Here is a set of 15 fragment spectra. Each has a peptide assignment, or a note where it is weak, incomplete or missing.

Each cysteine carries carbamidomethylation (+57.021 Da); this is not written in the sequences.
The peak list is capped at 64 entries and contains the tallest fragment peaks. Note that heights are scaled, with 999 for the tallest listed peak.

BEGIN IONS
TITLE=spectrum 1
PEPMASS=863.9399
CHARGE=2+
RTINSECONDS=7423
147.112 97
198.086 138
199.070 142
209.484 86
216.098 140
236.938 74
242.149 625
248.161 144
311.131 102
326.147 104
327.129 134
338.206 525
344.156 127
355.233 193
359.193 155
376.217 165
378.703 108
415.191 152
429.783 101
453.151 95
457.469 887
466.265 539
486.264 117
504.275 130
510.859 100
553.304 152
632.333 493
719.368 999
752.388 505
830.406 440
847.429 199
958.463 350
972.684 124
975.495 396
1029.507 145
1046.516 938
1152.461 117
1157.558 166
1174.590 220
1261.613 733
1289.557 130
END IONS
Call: [-17.0265]-QLLQSQAQQSGAQQTK (prob. 99%)
Mods: cyclisation to pyroglutamate on the N-terminus
Chemical formula: C71H119N23O27
Marked peaks:
y(1) 147.112
y(2) 248.161
y(3) 376.217
y(4) 504.275
y(6) 632.333
y(7) 719.368
y(8) 847.429
y(9) 975.495
y(10) 1046.516
y(11) 1174.590
y(12) 1261.613
b(3) 338.206
b(4) 466.265
b(5) 553.304
b(7) 752.388
y(3)-NH3 359.193
y(4)-H2O 486.264
y(8)-NH3 830.406
y(9)-NH3 958.463
y(10)-NH3 1029.507
y(11)-NH3 1157.558
internal QS-H2O 198.086
internal QS 216.098
internal LQ 242.149
internal QSQ-H2O 326.147
internal QSQ 344.156
internal LLQ 355.233
internal QSQA 415.191

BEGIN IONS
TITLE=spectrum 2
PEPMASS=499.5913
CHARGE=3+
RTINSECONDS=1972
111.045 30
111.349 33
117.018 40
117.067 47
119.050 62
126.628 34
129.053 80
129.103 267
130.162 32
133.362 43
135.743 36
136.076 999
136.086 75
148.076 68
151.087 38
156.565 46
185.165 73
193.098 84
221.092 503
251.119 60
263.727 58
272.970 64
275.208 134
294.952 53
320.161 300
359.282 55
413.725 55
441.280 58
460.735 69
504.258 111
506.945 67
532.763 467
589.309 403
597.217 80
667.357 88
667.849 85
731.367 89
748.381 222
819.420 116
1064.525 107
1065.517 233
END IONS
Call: YGVLGSTANETEKK (prob. 99%)
Mods: none
Chemical formula: C64H105N17O24
Marked peaks:
y(2) 275.208
y(6) 748.381
y(7) 819.420
y(8)++ 460.735
y(9)++ 504.258
y(10) 1064.525
y(10)++ 532.763
y(11)++ 589.309
y(13)++ 667.357
b(2) 221.092
b(3) 320.161
y(1)-H2O 129.103
b(8)-H2O 731.367
a(2) 193.098
imm. Y 136.076

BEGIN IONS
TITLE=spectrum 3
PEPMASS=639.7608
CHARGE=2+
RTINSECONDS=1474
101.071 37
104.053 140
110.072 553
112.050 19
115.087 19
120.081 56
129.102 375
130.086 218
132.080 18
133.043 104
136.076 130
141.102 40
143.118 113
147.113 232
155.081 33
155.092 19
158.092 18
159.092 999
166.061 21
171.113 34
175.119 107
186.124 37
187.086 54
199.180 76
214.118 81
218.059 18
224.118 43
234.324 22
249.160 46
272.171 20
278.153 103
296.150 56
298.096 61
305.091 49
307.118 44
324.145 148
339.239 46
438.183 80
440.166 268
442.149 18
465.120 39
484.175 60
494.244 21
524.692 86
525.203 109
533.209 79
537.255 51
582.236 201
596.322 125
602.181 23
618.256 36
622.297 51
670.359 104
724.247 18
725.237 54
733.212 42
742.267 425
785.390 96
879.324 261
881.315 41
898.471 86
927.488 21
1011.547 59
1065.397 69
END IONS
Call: [+43.0058]-GIWHCGSCMK (prob. 99%)
Mods: carbamylation on the N-terminus
Chemical formula: C52H79N17O15S3
Marked peaks:
y(1) 147.113
y(2) 278.153
y(3) 438.183
y(5) 582.236
y(6) 742.267
y(7) 879.324
y(7)++ 440.166
y(8) 1065.397
y(8)++ 533.209
b(2) 214.118
b(4) 537.255
y(1)-H2O 129.102
y(1)-NH3 130.086
y(6)-NH3 725.237
y(8)-NH3++ 524.692
a(2) 186.124
internal CG 218.059
internal WH-CO 296.150
internal HC 298.096
internal CGS 305.091
internal WH 324.145
internal HCGS 442.149
internal CGSC 465.120
internal WHC 484.175
imm. M 104.053
imm. H 110.072
imm. C(cam) 133.043
imm. W 159.092

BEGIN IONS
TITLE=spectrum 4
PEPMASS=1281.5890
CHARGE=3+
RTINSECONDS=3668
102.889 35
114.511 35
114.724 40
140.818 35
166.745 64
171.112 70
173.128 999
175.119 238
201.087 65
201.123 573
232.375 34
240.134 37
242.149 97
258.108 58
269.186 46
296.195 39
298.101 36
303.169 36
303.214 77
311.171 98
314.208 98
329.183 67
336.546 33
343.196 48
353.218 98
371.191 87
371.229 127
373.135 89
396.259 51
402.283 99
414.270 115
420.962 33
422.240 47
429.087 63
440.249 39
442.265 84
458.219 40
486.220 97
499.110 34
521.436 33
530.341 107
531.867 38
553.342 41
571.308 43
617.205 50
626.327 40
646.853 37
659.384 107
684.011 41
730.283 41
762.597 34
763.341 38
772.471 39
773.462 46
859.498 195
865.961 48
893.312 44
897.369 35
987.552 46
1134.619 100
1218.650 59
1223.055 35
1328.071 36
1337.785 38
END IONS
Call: SIIGAEDEDFENELETNSEEQNSQFQSLEQVKR (prob. 90%)
Mods: none
Chemical formula: C160H248N44O66
Marked peaks:
y(1) 175.119
y(2) 303.214
y(3) 402.283
y(4) 530.341
y(5) 659.384
y(6) 772.471
y(7) 859.498
y(8) 987.552
y(9) 1134.619
b(2) 201.123
b(3) 314.208
b(4) 371.229
b(5) 442.265
b(6) 571.308
b(3)-H2O 296.195
b(4)-H2O 353.218
a(2) 173.128
a(5) 414.270
internal IG 171.112
internal AE 201.087
internal IGA 242.149
internal EQ 258.108
internal QSL-H2O 311.171
internal QSL 329.183
internal LEQ 371.191
internal ENE 373.135
internal ENEL 486.220

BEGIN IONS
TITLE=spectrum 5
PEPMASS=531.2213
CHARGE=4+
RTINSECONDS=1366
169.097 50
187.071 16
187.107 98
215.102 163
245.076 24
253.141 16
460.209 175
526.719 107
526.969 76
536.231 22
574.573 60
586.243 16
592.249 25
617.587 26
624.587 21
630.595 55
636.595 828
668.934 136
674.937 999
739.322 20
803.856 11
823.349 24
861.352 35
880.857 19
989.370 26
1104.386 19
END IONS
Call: VDGEDEEGKEDGREEGKED (prob. 90%)
Mods: none
Chemical formula: C82H128N24O42
Marked peaks:
y(8)++ 460.209
y(13)++ 739.322
y(14)+++ 536.231
y(15)++ 861.352
y(15)+++ 574.573
y(16)+++ 617.587
y(17)+++ 636.595
y(18)+++ 674.937
b(2) 215.102
y(2)-H2O 245.076
a(2) 187.107
parent-H2O++++ 526.719
parent-NH3++++ 526.969
internal GE 187.071

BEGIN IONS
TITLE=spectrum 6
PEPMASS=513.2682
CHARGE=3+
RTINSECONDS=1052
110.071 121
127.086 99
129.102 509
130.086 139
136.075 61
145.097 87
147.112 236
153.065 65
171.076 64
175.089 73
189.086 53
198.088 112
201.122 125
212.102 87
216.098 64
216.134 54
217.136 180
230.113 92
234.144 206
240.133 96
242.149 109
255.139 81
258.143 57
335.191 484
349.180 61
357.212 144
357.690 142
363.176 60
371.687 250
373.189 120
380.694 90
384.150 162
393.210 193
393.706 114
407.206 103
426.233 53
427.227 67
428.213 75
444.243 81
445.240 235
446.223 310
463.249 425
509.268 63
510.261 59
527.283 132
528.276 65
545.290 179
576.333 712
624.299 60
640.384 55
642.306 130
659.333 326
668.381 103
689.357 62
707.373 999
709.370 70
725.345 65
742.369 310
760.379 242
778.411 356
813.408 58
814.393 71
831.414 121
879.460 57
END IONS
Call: KEVSTNTAMIQTSK (prob. 99%)
Mods: none
Chemical formula: C63H112N18O24S
Marked peaks:
y(1) 147.112
y(2) 234.144
y(3) 335.191
y(4) 463.249
y(5) 576.333
y(6) 707.373
y(7) 778.411
y(8) 879.460
b(2) 258.143
b(3) 357.212
b(4) 444.243
b(5) 545.290
b(6) 659.333
b(7) 760.379
b(7)++ 380.694
b(8) 831.414
y(1)-H2O 129.102
y(1)-NH3 130.086
y(2)-H2O 216.134
y(4)-H2O 445.240
y(4)-NH3 446.223
y(6)-H2O 689.357
b(2)-H2O 240.133
b(4)-H2O 426.233
b(5)-H2O 527.283
b(6)-NH3 642.306
b(7)-H2O 742.369
b(7)-H2O++ 371.687
b(8)-H2O 813.408
b(8)-NH3 814.393
b(8)-H2O++ 407.206
internal ST-H2O 171.076
internal ST 189.086
internal TN-H2O 198.088
internal QT-H2O 212.102
internal TN 216.098
internal QT 230.113
internal IQ 242.149
internal MIQ 373.189

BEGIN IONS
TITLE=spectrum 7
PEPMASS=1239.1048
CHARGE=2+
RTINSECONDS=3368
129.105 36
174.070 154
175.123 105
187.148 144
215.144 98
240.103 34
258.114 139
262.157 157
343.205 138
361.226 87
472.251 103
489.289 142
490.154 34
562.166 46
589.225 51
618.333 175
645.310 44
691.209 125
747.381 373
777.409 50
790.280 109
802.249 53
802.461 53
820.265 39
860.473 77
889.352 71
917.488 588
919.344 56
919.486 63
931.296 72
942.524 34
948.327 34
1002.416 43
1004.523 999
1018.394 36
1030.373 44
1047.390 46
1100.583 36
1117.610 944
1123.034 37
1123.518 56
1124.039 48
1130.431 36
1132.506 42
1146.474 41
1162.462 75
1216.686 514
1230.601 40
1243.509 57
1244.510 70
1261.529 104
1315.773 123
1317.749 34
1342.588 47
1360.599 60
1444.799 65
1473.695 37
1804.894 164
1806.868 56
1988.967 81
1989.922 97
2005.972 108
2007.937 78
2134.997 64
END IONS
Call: LQEWCVGCEVVLSGIEEQVSR (prob. 90%)
Mods: only the fixed ones
Chemical formula: C105H169N29O36S2
Marked peaks:
b(9) 1162.462
b(10) 1261.529
b(11) 1360.599
b(12) 1473.695
y(3)-H2O 343.205
y(4)-NH3 472.251
b(10)-H2O 1243.509
b(10)-NH3 1244.510
b(11)-H2O 1342.588

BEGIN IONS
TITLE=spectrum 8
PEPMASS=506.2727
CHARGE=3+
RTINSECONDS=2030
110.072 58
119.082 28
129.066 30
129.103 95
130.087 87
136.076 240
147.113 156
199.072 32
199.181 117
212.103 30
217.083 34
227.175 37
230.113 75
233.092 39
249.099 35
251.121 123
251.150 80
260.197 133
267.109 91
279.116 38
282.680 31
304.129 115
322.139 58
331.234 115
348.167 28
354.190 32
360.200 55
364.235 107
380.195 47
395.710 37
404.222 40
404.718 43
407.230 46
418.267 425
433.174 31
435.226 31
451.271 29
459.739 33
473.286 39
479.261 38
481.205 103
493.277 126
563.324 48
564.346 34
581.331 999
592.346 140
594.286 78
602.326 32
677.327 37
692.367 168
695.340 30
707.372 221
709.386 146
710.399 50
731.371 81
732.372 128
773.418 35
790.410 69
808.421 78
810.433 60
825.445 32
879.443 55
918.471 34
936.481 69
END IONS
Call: LLHEVDTQYSALK (prob. 99%)
Mods: none
Chemical formula: C68H109N17O22
Marked peaks:
y(1) 147.113
y(2) 260.197
y(3) 331.234
y(4) 418.267
y(5) 581.331
y(6) 709.386
y(7) 810.433
b(2) 227.175
b(3) 364.235
b(4) 493.277
b(5) 592.346
b(6) 707.372
b(6)++ 354.190
b(7) 808.421
b(7)++ 404.718
b(8) 936.481
y(1)-H2O 129.103
y(1)-NH3 130.087
y(5)-H2O 563.324
y(6)-NH3 692.367
b(7)-H2O 790.410
b(7)-H2O++ 395.710
b(8)-H2O 918.471
b(8)-H2O++ 459.739
a(2) 199.181
internal DT-H2O 199.072
internal TQ-H2O 212.103
internal DT 217.083
internal TQ 230.113
internal HE-H2O 249.099
internal LH 251.150
internal HE 267.109
internal YSA-H2O 304.129
internal YSA 322.139
internal LHE 380.195
internal YSAL 435.226
internal LHEV 479.261
internal HEVD 481.205
imm. H 110.072
imm. Y 136.076

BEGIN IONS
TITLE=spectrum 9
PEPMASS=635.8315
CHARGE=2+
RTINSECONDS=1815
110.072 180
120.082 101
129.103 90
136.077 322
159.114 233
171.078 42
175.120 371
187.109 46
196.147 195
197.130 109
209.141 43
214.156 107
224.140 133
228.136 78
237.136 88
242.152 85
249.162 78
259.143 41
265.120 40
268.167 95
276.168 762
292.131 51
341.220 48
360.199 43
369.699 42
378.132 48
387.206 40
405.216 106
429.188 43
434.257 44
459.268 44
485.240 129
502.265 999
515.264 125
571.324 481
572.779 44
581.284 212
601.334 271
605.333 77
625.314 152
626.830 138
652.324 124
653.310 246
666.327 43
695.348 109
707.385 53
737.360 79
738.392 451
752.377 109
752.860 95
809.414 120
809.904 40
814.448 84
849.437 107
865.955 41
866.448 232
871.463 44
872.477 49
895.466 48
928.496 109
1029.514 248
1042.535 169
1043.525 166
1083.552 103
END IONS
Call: QLYQHVPETR (prob. 99%)
Mods: none
Chemical formula: C56H87N17O17
Marked peaks:
y(1) 175.120
y(2) 276.168
y(4) 502.265
y(5) 601.334
y(6) 738.392
y(6)++ 369.699
y(8) 1029.514
y(8)++ 515.264
b(2) 242.152
b(3) 405.216
y(2)-NH3 259.143
y(4)-NH3 485.240
b(2)-H2O 224.140
b(3)-H2O 387.206
b(5)-H2O 652.324
b(5)-NH3 653.310
b(6)-NH3 752.377
b(7)-NH3 849.437
a(2) 214.156
parent-H2O++ 626.830
internal VP 197.130
internal HV-CO 209.141
internal HV 237.136
internal YQ 292.131
internal YQH 429.188
imm. H 110.072
imm. Y 136.077

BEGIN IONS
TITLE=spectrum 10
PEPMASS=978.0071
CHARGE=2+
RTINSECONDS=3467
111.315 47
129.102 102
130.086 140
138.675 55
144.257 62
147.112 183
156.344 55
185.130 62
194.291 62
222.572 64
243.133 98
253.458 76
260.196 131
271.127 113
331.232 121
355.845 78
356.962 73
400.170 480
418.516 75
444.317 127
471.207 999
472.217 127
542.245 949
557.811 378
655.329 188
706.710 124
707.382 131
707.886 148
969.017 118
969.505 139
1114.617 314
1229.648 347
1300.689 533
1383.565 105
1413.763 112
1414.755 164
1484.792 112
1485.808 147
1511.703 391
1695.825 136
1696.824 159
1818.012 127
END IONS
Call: N[+0.9840]LQNAIADAEQRGELALK (prob. 80%); alternatively NLQN[+0.9840]AIADAEQRGELALK (prob. 10%); alternatively NLQ[+0.9840]NAIADAEQRGELALK (prob. 5%)
Marked peaks (best match):
y(1) 147.112
y(2) 260.196
y(3) 331.232
y(4) 444.317
y(10) 1114.617
y(10)++ 557.811
y(11) 1229.648
y(12) 1300.689
y(13) 1413.763
y(13)++ 707.382
y(14) 1484.792
b(6) 655.329
b(14) 1511.703
b(16) 1695.825
y(1)-H2O 129.102
y(1)-NH3 130.086
parent-H2O++ 969.017
parent-NH3++ 969.505
internal AI 185.130
internal EL 243.133
y(13)++ iso1 707.886
y(13) iso1 1414.755
y(14) iso1 1485.808
b(16) iso1 1696.824

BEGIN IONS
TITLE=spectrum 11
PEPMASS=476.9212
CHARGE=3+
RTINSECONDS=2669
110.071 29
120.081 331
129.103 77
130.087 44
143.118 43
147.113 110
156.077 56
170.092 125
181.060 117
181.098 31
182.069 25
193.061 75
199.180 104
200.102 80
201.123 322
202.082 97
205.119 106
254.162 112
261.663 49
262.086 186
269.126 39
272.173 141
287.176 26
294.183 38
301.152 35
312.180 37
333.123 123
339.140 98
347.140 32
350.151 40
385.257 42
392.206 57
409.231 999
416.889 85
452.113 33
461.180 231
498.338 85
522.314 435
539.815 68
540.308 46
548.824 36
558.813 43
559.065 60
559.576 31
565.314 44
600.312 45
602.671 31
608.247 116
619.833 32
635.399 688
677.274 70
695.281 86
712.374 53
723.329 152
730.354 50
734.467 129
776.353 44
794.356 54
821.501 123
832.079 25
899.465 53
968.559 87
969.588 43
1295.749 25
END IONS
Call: NM[+15.9949]AQFSVLLPRH (prob. 98%)
Mods: oxidation on M2
Chemical formula: C63H101N19O17S
Marked peaks:
y(1) 156.077
y(2) 312.180
y(3) 409.231
y(3)++ 205.119
y(4) 522.314
y(4)++ 261.663
y(5) 635.399
y(6) 734.467
y(7) 821.501
y(8) 968.559
b(2) 262.086
b(3) 333.123
b(4) 461.180
b(5) 608.247
b(6) 695.281
b(7) 794.356
y(3)-NH3 392.206
y(9)-H2O++ 539.815
y(9)-NH3++ 540.308
b(3)-CH4SO 269.126
b(6)-H2O 677.274
b(7)-CH4SO 730.354
internal AQ 200.102
internal PR 254.162
internal M[+15.9949]AQ 347.140
imm. H 110.071
imm. F 120.081

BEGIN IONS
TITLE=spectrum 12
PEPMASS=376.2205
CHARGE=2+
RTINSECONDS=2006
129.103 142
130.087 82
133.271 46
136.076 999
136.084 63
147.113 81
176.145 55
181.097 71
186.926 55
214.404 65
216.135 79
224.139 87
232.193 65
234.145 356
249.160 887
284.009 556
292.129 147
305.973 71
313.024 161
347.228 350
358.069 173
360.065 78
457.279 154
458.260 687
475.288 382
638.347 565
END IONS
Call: LYQLSK (prob. 80%); alternatively IYQISK (prob. 15%)
Marked peaks (best match):
y(1) 147.113
y(2) 234.145
y(3) 347.228
y(4) 475.288
y(5) 638.347
y(1)-H2O 129.103
y(1)-NH3 130.087
y(2)-H2O 216.135
y(4)-H2O 457.279
y(4)-NH3 458.260
a(2) 249.160
internal YQ 292.129
imm. Y 136.076

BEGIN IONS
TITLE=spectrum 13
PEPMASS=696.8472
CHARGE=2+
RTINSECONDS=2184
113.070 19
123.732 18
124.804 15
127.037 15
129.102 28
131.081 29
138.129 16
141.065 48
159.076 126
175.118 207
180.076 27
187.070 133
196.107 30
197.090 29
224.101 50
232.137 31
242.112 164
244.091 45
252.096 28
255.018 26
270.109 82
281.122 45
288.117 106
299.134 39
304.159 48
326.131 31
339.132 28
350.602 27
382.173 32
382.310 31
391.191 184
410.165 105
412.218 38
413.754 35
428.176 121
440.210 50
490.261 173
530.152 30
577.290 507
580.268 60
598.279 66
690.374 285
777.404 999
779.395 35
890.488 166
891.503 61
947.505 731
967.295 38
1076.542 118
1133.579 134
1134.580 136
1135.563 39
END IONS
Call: GTTGEGLSLSVSER (prob. 99%)
Mods: none
Chemical formula: C56H97N17O24
Marked peaks:
y(1) 175.118
y(2) 304.159
y(3) 391.191
y(4) 490.261
y(5) 577.290
y(6) 690.374
y(7) 777.404
y(8) 890.488
y(9) 947.505
y(10) 1076.542
y(11) 1133.579
b(2) 159.076
b(2)-H2O 141.065
b(3)-H2O 242.112
b(4)-H2O 299.134
b(5)-H2O 428.176
b(7)-H2O 598.279
a(2) 131.081
internal GE 187.070
internal GEG 244.091
internal TGE-H2O 270.109
internal TGE 288.117
y(11) iso1 1134.580

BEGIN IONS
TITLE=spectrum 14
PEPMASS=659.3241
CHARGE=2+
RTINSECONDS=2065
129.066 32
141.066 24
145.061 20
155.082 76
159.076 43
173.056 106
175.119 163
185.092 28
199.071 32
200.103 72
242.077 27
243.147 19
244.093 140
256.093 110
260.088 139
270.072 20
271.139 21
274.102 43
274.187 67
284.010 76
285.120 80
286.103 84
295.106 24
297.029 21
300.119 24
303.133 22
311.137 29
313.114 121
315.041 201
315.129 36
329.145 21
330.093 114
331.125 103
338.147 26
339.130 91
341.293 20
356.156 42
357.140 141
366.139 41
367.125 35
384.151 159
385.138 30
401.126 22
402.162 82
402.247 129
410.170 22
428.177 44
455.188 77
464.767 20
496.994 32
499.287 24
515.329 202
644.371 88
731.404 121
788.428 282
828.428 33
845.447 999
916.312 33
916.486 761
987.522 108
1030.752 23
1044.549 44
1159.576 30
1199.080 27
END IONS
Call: ASDGAAGGSEIQVR (prob. 99%)
Mods: none
Chemical formula: C52H88N18O22
Marked peaks:
y(1) 175.119
y(2) 274.187
y(3) 402.247
y(4) 515.329
y(5) 644.371
y(6) 731.404
y(7) 788.428
y(8) 845.447
y(9) 916.486
y(10) 987.522
y(11) 1044.549
y(12) 1159.576
b(2) 159.076
b(3) 274.102
b(4) 331.125
b(5) 402.162
y(8)-NH3 828.428
b(2)-H2O 141.066
b(3)-H2O 256.093
b(4)-H2O 313.114
b(5)-H2O 384.151
b(6)-H2O 455.188
internal GA 129.066
internal GS 145.061
internal DG 173.056
internal GAA 200.103
internal SDG-H2O 242.077
internal DGA 244.093
internal SDG 260.088
internal DGAA 315.129

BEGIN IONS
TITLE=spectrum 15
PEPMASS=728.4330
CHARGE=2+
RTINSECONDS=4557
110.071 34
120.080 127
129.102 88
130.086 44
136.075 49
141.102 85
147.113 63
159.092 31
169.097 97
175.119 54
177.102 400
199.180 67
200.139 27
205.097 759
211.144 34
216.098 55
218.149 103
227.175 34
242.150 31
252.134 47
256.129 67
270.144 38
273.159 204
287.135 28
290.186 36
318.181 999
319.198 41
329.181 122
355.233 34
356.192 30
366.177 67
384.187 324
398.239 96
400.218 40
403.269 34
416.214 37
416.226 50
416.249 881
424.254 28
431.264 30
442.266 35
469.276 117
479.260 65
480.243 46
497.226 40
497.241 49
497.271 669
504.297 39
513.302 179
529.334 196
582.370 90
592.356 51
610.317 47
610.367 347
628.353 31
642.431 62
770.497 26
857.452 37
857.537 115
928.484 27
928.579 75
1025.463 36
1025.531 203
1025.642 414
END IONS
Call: GFLLPASQIIPTAK (prob. 99%)
Mods: none
Chemical formula: C69H114N16O18
Marked peaks:
y(1) 147.113
y(2) 218.149
y(3) 319.198
y(4) 416.249
y(5) 529.334
y(10)++ 513.302
b(2) 205.097
b(3) 318.181
b(4) 431.264
y(1)-H2O 129.102
y(1)-NH3 130.086
y(2)-H2O 200.139
y(4)-H2O 398.239
y(10)-H2O++ 504.297
a(2) 177.102
a(3) 290.186
a(4) 403.269
internal PA-CO 141.102
internal PA 169.097
internal LL-CO 199.180
internal LP 211.144
internal SQ 216.098
internal LL 227.175
internal QI 242.150
internal PTA-H2O 252.134
internal PAS 256.129
internal PTA 270.144
internal ASQ 287.135
internal SQI 329.181
internal QII 355.233
internal PASQ 384.187
internal ASQI 400.218
internal SQII 442.266
internal PASQI 497.271
imm. F 120.080

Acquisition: The sample analysed here came from Homo sapiens. Method used for fragmentation: HCD.